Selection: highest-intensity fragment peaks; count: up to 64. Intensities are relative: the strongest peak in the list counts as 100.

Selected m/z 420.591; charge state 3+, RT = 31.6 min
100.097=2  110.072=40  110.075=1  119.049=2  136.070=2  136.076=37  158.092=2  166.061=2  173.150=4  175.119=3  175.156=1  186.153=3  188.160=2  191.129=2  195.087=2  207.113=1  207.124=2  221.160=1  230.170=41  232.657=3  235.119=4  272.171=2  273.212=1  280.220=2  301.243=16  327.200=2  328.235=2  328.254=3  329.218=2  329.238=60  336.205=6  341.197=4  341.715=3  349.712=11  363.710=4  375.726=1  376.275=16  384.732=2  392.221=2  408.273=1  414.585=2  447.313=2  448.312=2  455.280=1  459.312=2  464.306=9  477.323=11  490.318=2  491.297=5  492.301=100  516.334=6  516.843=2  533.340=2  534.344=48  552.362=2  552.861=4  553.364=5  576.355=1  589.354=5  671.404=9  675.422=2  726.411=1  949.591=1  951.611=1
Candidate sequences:
  [TMT6plex]-VYPHGTK[TMT6plex] - confident, 99%
PTMs: a TMT 6/10/11-plex tag on the N-terminus and a TMT 6/10/11-plex tag on K7
Elemental formula: C53[13C]8H96N12[15N]2O14
Monoisotopic mass: 1258.7440 Da
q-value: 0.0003
Protein's organism: Oryctolagus cuniculus
Observed mass: 1258.751 Da
Order not fixed by the main ion series: none
Explained peaks: 376.275: y1, 477.323: y2, 534.344: y3, 671.404: y4, 336.205: y4^2+, 384.732: y5^2+, 329.238: b1, 492.301: b2, 589.354: b3, 726.411: b4, 363.710: b4^2+, 392.221: b5^2+, 459.312: y2-H2O, 516.334: y3-H2O, 327.200: y4-H2O^2+, 375.726: y5-H2O^2+, 301.243: a1, 464.306: a2, 414.585: p-H2O^3+, 195.087: int. HG, 207.124: int. PH-CO, 235.119: int. PH, 110.072: imm(H), 136.076: imm(Y), 230.170: cleaved tag

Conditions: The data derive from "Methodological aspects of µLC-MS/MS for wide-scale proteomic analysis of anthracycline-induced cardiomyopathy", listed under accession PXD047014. This sample is of Oryctolagus cuniculus origin. The sample: strain: New Zealand White; material: left ventricular myocardium; tmt channels: daunorubicin-treated and saline control, 3 animals each. Digestion: trypsin. Acquisition: HCD on Q Exactive.